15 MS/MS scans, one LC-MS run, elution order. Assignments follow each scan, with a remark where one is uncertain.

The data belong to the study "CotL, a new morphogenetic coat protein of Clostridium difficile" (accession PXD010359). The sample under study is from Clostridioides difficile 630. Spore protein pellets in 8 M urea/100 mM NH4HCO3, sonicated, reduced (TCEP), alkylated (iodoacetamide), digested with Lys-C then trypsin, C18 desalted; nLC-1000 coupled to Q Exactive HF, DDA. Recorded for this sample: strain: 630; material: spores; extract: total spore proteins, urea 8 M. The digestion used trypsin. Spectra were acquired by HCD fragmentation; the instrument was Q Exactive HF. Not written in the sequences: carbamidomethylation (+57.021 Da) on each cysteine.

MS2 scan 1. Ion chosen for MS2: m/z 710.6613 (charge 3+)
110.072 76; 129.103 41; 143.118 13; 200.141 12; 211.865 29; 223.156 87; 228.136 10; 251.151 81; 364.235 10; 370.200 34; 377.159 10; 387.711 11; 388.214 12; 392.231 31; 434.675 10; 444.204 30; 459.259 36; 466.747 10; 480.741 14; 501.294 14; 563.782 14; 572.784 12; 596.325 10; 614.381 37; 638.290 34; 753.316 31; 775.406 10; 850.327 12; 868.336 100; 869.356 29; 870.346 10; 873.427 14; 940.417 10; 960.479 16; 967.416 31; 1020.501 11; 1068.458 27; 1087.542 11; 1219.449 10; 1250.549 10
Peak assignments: 444.204 is y3; 638.290 is y5; 753.316 is y6; 377.159 is y6++; 868.336 is y7; 434.675 is y7++; 967.416 is y8; 1068.458 is y9; 251.151 is b2; 388.214 is b3; 501.294 is b4; 614.381 is b5; 387.711 is b6++; 960.479 is b8; 480.741 is b8++; 129.103 is y1-H2O; 850.327 is y7-H2O; 370.200 is b3-H2O; 572.784 is b10-H2O++; 223.156 is a2; 364.235 is internal IHL; 110.072 is immonium H
Top hit: HIHLICGETTVN(+0.98)DGHCHK isolated at M+1, 0.90
PTMs: deamidation on N12
Molecular formula: C88H137N29O29S2
Monoisotopic mass: 2127.9578 Da
Share of listed intensity explained: 72%
From protein: YmaF family (CD630_36200, Q181M3)
Measured neutral mass: 2128.962 Da (M+1 peak)
Order not fixed by the main ion series: H1-I2, G7-E8, G14-H15, C16-K18

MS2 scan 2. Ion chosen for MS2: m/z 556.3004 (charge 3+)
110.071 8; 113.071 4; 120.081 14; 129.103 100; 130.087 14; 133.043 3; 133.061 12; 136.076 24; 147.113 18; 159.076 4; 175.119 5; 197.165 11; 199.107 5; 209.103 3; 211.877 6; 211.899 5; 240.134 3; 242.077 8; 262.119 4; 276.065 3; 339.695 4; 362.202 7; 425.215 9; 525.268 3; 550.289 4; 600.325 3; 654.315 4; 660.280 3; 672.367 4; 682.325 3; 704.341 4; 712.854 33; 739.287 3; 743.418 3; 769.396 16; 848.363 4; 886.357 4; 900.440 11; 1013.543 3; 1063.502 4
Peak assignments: 147.113 is y1; 362.202 is y3; 525.268 is y4; 654.315 is y5; 712.854 is y12++; 769.396 is y13++; 129.103 is y1-H2O; 130.087 is y1-NH3; 425.215 is y7-NH3++; 704.341 is y12-NH3++; 550.289 is p-NH3+++; 136.076 is immonium Y
Top hit: KIGETDRVLEYSQK isolated at M+1, 0.90
PTMs: none
Molecular formula: C72H120N20O25
Monoisotopic mass: 1664.8733 Da
Share of listed intensity explained: 62%
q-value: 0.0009
From protein: Transcriptional regulator, TPR family (CD630_36680, Q181S0)
Measured neutral mass: 1665.879 Da (M+1 peak)
Order not fixed by the main ion series: G3-L9, S12-Q13

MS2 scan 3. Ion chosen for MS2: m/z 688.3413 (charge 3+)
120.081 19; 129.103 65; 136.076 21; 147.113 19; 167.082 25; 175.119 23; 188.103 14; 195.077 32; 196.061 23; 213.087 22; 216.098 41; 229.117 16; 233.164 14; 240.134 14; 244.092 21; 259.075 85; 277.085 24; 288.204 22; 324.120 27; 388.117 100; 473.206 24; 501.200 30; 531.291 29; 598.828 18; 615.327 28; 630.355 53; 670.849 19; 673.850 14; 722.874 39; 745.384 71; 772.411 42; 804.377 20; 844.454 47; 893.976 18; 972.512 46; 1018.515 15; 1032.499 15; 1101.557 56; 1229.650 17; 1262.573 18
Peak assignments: 175.119 is y1; 288.204 is y2; 531.291 is y4; 630.355 is y5; 745.384 is y6; 844.454 is y7; 972.512 is y8; 1101.557 is y9; 1229.650 is y10; 615.327 is y10++; 722.874 is y12++; 772.411 is y13++; 277.085 is b2; 670.849 is y11-NH3++; 213.087 is b2-CH4SO; 259.075 is b2-H2O; 388.117 is b3-H2O; 501.200 is b4-H2O; 188.103 is internal SQ-CO; 216.098 is internal SQ; 244.092 is internal NE
Top hit: EM(+15.99)EIVSQKEQVDVNELR isolated at M+1, 0.99
PTMs: oxidation on M2
Molecular formula: C85H144N24O33S
Monoisotopic mass: 2061.0048 Da
Share of listed intensity explained: 67%
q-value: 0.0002
From protein: Phosphomethylpyrimidine synthase (thiC, Q186R0)
Measured neutral mass: 2062.002 Da (M+1 peak)
Order not fixed by the main ion series: E1-M2, E3-I4, S6-Q7, N14-E15

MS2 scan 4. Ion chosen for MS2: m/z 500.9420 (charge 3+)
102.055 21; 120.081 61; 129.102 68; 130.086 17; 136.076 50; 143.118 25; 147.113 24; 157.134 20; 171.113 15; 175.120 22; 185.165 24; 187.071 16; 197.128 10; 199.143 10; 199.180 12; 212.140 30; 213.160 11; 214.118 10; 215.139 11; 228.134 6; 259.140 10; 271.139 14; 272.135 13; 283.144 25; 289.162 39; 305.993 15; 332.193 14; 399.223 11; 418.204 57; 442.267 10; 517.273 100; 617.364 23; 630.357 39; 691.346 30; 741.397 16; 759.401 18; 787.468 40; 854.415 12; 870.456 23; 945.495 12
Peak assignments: 175.120 is y1; 289.162 is y2; 418.204 is y3; 517.273 is y4; 259.140 is y4++; 630.357 is y5; 759.401 is y6; 442.267 is b4; 870.456 is b8; 272.135 is y2-NH3; 741.397 is y6-H2O; 102.055 is immonium E
Top hit: AKELLGEEIVENR isolated at M+1, 0.98
PTMs: none
Molecular formula: C64H110N18O23
Monoisotopic mass: 1498.7991 Da
Share of listed intensity explained: 38%
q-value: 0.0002
From protein: UPF0597 protein CD630_32320 (CD630_32320, Q17ZX7)
Measured neutral mass: 1499.804 Da (M+1 peak)
Order not fixed by the main ion series: A1-L4, L5-E7

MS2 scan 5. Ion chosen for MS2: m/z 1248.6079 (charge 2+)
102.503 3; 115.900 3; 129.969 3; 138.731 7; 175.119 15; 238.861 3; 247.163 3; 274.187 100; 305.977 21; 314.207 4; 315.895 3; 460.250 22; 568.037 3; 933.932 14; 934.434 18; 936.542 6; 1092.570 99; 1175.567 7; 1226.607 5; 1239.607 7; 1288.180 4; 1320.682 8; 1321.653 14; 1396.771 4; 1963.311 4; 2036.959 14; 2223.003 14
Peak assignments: 175.119 is y1; 274.187 is y2; 460.250 is y4; 1175.567 is y12; 933.932 is y18++; 314.207 is b3; 934.434 is y18++ iso1
Top hit: TVIVTDEYAGRDGGSQSLADADVR isolated at M+1, 0.90
PTMs: none
Molecular formula: C103H167N31O41
Monoisotopic mass: 2494.1936 Da
Share of listed intensity explained: 44%
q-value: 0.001
From protein: Glycine reductase complex component B subunits alpha and beta (Selenoprotein PB alpha/beta) (grdE, Q185M5)
Measured neutral mass: 2495.201 Da (M+1 peak)
Order not fixed by the main ion series: T1-I3, V4-D6, E7-D12, G13-D20, A21-D22

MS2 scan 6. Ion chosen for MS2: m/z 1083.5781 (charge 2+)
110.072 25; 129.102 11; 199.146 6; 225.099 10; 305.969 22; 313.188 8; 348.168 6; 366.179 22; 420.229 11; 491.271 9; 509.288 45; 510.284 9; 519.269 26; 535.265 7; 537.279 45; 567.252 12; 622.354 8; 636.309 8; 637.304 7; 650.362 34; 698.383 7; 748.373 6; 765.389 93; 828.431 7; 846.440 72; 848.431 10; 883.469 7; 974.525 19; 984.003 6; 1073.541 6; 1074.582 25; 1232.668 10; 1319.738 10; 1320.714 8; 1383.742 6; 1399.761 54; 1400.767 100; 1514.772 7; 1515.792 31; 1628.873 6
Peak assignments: 420.229 is y3; 636.309 is y5; 846.440 is y7; 974.525 is y8; 1399.761 is y13; 1514.772 is y14; 199.146 is b2; 313.188 is b3; 537.279 is b5; 650.362 is b6; 765.389 is b7; 129.102 is y1-H2O; 828.431 is y7-H2O; 519.269 is b5-H2O; 748.373 is b7-NH3; 1073.541 is b11-H2O; 225.099 is internal SH; 366.179 is internal HID; 110.072 is immonium H; 1400.767 is y13 iso1
Top hit: VVNSHIDPAGTVKPLTDCLK isolated at M+2, 0.99
PTMs: only the fixed ones
Molecular formula: C94H158N26O30S
Monoisotopic mass: 2163.1358 Da
Share of listed intensity explained: 69%
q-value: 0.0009
From protein: Carbon monoxide dehydrogenase (cooS1, Q189R4)
Measured neutral mass: 2165.142 Da (M+2 peak)
Order not fixed by the main ion series: S4-H5, P8-V12, P14-L15, T16-D17, C18-K20

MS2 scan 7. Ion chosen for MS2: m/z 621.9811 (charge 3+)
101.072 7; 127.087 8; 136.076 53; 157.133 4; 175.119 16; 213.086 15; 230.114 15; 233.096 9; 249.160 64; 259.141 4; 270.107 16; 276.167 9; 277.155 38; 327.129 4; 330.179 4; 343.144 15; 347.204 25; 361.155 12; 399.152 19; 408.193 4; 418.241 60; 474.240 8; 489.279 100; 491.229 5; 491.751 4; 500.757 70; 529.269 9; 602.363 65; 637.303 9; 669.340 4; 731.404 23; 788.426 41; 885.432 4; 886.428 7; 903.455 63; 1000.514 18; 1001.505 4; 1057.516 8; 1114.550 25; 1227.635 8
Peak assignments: 175.119 is y1; 276.167 is y2; 347.204 is y3; 418.241 is y4; 489.279 is y5; 602.363 is y6; 731.404 is y7; 788.426 is y8; 903.455 is y9; 1000.514 is y10; 500.757 is y10++; 529.269 is y11++; 1114.550 is y12; 1227.635 is y13; 277.155 is b2; 408.193 is b3; 637.303 is b5; 330.179 is y3-NH3; 886.428 is y9-NH3; 491.751 is y10-H2O++; 669.340 is y14-H2O++; 259.141 is b2-H2O; 491.229 is b4-H2O; 249.160 is a2; 213.086 is internal PN(+0.98); 230.114 is internal TQ; 233.096 is internal MT; 270.107 is internal GPN(+0.98); 327.129 is internal GGPN(+0.98); 343.144 is internal MTQ-H2O; 361.155 is internal MTQ; 399.152 is internal PN(+0.98)GE; 474.240 is internal IMTQ; 101.072 is immonium Q; 136.076 is immonium Y
Top hit: YIMTQLGGPN(+0.98)GELAAATR, 0.99
PTMs: deamidation on N10
Molecular formula: C80H130N22O27S
Monoisotopic mass: 1862.9196 Da
Share of listed intensity explained: 97%
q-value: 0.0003
From protein: Spore-coat protein, manganese catalase (cotCB, Q189E4)
Measured neutral mass: 1862.921 Da
Order not fixed by the main ion series: Y1-I2, T4-Q5

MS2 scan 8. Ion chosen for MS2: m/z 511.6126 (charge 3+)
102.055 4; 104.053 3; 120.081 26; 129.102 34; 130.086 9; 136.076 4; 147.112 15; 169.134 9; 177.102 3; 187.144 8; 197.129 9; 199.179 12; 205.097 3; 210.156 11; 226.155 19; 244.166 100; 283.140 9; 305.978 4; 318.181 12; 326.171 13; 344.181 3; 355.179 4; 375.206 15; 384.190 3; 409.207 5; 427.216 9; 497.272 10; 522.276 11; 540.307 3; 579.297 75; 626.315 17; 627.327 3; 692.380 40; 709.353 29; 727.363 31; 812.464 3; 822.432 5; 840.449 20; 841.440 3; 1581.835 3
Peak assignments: 147.112 is y1; 244.166 is y2; 375.206 is y3; 522.276 is y4; 579.297 is y5; 692.380 is y6; 497.272 is b5; 626.315 is b6; 727.363 is b7; 840.449 is b8; 129.102 is y1-H2O; 130.086 is y1-NH3; 226.155 is y2-H2O; 283.140 is b3-H2O; 709.353 is b7-H2O; 355.179 is b7-H2O++; 822.432 is b8-H2O; 169.134 is internal PV-CO; 177.102 is internal GF-CO; 197.129 is internal PV; 205.097 is internal GF; 318.181 is internal IGF; 326.171 is internal PVE; 344.181 is internal ETL; 427.216 is internal PVET; 540.307 is internal PVETL; 102.055 is immonium E; 104.053 is immonium M; 120.081 is immonium F
Top hit: DGKPVETLIGFMPK isolated at M+1, 0.99
PTMs: none
Molecular formula: C70H114N16O20S
Monoisotopic mass: 1530.8116 Da
Share of listed intensity explained: 90%
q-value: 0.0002
From protein: Thioredoxin (trxA, Q186P6)
Measured neutral mass: 1531.816 Da (M+1 peak)
Order not fixed by the main ion series: D1-V5

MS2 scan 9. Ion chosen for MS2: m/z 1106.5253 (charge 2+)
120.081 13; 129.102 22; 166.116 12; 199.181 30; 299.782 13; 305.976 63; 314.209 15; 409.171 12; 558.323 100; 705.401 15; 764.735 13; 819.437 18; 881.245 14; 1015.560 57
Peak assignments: 558.323 is y5; 705.401 is y6; 819.437 is y7; 1015.560 is y9; 314.209 is b3; 129.102 is y1-H2O; 199.181 is a2; 120.081 is immonium F
Top hit: IISEGYMDDATPVNFPLNSK isolated at M+1, 0.90
PTMs: none
Molecular formula: C98H151N23O33S
Monoisotopic mass: 2210.0565 Da
Share of listed intensity explained: 68%
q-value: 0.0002
From protein: Solute-binding lipoprotein (CD630_11310, Q18AZ4)
Measured neutral mass: 2211.036 Da (M+1 peak)
Order not fixed by the main ion series: I1-S3, E4-T11, P12-V13, P16-K20

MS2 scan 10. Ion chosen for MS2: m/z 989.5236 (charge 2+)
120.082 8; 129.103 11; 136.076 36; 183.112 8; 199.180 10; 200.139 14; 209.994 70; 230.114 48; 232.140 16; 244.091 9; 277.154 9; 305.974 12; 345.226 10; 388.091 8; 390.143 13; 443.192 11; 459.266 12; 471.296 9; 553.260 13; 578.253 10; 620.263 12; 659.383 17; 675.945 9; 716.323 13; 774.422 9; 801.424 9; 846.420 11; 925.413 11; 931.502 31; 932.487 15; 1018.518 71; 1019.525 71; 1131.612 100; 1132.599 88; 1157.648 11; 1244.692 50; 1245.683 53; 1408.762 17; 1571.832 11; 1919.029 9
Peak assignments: 232.140 is y2; 345.226 is y3; 459.266 is y4; 659.383 is y6; 931.502 is y9; 1018.518 is y10; 1131.612 is y11; 1244.692 is y12; 932.487 is y17++; 846.420 is b7; 553.260 is b5-NH3; 716.323 is b6-NH3; 199.180 is a2; 277.154 is internal YI; 136.076 is immonium Y; 1019.525 is y10 iso1
Top hit: LLDNNYILSSANSINIGR isolated at M+1, 0.85 / LLDNNYILSSAN(+0.98)SINIGR, 0.15
The extra dalton could be deamidation or an isotope peak.
PTMs: none
Molecular formula: C85H141N25O29
Monoisotopic mass: 1976.0327 Da
Share of listed intensity explained: 51%
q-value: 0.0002
From protein: Threonine synthase (thrC, Q185Q9)
Measured neutral mass: 1977.033 Da (M+1 peak)
Order not fixed by the main ion series: L2-Y6, S10-N12, S13-I14, G17-R18

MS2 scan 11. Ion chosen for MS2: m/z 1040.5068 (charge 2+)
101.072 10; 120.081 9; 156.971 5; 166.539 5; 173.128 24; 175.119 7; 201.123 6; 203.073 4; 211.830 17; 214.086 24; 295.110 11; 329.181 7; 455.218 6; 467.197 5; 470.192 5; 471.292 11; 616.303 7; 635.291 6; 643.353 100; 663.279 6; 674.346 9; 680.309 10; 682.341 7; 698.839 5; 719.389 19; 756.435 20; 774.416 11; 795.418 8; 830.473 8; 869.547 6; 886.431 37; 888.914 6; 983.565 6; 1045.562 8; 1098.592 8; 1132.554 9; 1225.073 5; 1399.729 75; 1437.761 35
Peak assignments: 175.119 is y1; 674.346 is y5; 886.431 is y7; 1132.554 is y9; 1399.729 is y12; 295.110 is b2; 467.197 is b4; 663.279 is b6-H2O; 101.072 is immonium Q; 120.081 is immonium F
Top hit: FM(+15.99)TAN(+0.98)VPGIFVPDEQIER, 0.40 / FM(+15.99)TANVPGIFVPDEQIER isolated at M+1, 0.35
The extra dalton could be deamidation or an isotope peak.
Measured neutral mass: 2078.999 Da

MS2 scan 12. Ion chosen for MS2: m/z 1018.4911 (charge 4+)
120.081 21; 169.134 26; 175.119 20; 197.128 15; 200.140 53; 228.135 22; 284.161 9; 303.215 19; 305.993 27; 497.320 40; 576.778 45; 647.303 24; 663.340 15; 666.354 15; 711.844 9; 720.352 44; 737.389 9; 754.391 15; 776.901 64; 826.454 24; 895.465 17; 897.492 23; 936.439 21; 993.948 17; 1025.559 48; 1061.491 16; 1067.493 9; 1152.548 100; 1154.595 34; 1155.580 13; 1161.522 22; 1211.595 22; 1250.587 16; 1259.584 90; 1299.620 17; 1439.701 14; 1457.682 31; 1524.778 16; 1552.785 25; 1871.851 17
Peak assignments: 175.119 is y1; 303.215 is y2; 666.354 is y5; 737.389 is y6; 895.465 is y8; 1152.548 is y10; 576.778 is y10++; 1299.620 is y11; 1457.682 is y13; 1871.851 is y17; 936.439 is y17++; 993.948 is y18++; 1067.493 is y19++; 1161.522 is y21++; 1259.584 is y23++; 228.135 is b2; 497.320 is b4; 826.454 is b7; 897.492 is b8; 1025.559 is b9; 1154.595 is b10; 663.340 is b12++; 1439.701 is b13; 720.352 is b13++; 1552.785 is b14; 776.901 is b14++; 1250.587 is y23-H2O++; 711.844 is b13-NH3++; 200.140 is a2; 169.134 is internal PV-CO; 197.128 is internal PV; 284.161 is internal PVS; 647.303 is internal PVSTFN(+0.98); 120.081 is immonium F
Top hit: NILRPMTAQEGNNLPVSTFN(+0.98)GIEDGTFPCGTAAYEKR isolated at M+1, 0.90
PTMs: deamidation on N20
Molecular formula: C175H273N49O59S2
Monoisotopic mass: 4068.9310 Da
Share of listed intensity explained: 90%
From protein: Pyruvate:ferredoxin oxidoreductase (pfo, Q183B6)
Measured neutral mass: 4069.935 Da (M+1 peak)
Order not fixed by the main ion series: N1-I2, L3-R4, P5-T7, G11-N12, P15-V16, S17-T18, G21-D24, G25-T26, P28-C29, G30-T31, A33-E35

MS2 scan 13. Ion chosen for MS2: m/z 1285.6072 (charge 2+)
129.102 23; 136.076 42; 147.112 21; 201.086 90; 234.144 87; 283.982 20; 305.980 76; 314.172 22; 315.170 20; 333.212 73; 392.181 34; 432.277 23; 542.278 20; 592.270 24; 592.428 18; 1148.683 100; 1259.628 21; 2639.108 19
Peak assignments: 147.112 is y1; 234.144 is y2; 333.212 is y3; 432.277 is y4; 1259.628 is y11; 201.086 is b2; 314.172 is b3; 129.102 is y1-H2O; 392.181 is internal LYD; 136.076 is immonium Y
Top hit: AELYDLEDM(+15.99)TLTEMHDTLVVSK isolated at M+1, 0.85
PTMs: oxidation on M9
Molecular formula: C110H177N25O41S2
Monoisotopic mass: 2568.1975 Da
Share of listed intensity explained: 60%
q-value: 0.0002
From protein: Anaerobic nitric oxide reductase flavorubredoxin (FlRd) (FlavoRb) (norV, Q18B19)
Measured neutral mass: 2569.200 Da (M+1 peak)
Order not fixed by the main ion series: A1-E2, Y4-L11, T12-L18

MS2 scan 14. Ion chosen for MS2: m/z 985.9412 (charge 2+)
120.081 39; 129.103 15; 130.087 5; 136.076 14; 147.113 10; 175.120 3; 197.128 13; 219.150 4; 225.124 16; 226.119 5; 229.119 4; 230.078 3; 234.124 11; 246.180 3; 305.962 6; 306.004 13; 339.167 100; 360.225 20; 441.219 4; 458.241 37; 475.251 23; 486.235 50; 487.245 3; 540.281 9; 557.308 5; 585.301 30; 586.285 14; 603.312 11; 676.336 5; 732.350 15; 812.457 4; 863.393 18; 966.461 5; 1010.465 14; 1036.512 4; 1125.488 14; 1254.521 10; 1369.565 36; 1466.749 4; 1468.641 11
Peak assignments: 147.113 is y1; 246.180 is y2; 360.225 is y3; 475.251 is y4; 603.312 is y5; 732.350 is y6; 863.393 is y7; 1010.465 is y8; 1125.488 is y9; 1254.521 is y10; 1369.565 is y11; 1468.641 is y12; 129.103 is y1-H2O; 130.087 is y1-NH3; 586.285 is y5-NH3; 225.124 is b2-NH3; 339.167 is b3-NH3; 486.235 is b4-NH3; 585.301 is b5-NH3; 230.078 is internal N(+0.98)N; 120.081 is immonium F
Top hit: QINFVDEDFMEQN(+0.98)NVK, 0.95
PTMs: deamidation on N13
Molecular formula: C85H127N21O31S
Monoisotopic mass: 1969.8728 Da
Share of listed intensity explained: 75%
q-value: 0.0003
From protein: Oxidoreductase, NAD/FAD binding subunit (CD630_01760, Q18CR6)
Measured neutral mass: 1969.868 Da
Order not fixed by the main ion series: Q1-F4

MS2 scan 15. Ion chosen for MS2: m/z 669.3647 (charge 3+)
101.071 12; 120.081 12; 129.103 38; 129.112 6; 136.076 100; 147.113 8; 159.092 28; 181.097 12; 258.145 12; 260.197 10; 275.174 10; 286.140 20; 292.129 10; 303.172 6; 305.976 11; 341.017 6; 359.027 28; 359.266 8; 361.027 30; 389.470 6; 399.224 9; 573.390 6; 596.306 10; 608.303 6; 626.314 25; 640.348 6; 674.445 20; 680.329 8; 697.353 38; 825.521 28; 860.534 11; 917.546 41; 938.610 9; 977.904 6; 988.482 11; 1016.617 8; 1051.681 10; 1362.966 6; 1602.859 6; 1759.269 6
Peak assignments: 147.113 is y1; 260.197 is y2; 359.266 is y3; 674.445 is y6; 860.534 is y7; 917.546 is y8; 1016.617 is y9; 626.314 is b6; 697.353 is b7; 988.482 is b9; 129.103 is y1-H2O; 181.097 is b2-H2O; 608.303 is b6-H2O; 680.329 is b7-NH3; 292.129 is internal YQ; 596.306 is internal PAENLA; 101.071 is immonium Q; 136.076 is immonium Y; 159.092 is immonium W
Top hit: TPAENLAYQVGWTTLVLK isolated at M+2, 0.98
PTMs: none
Molecular formula: C93H146N22O27
Monoisotopic mass: 2003.0728 Da
Share of listed intensity explained: 63%
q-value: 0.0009
From protein: Conjugative transposon protein Tn1549-like, CTn5-Orf2 (CD630_18460, Q187F5)
Measured neutral mass: 2005.072 Da (M+2 peak)
Order not fixed by the main ion series: T1-L6, Y8-Q9, T13-L15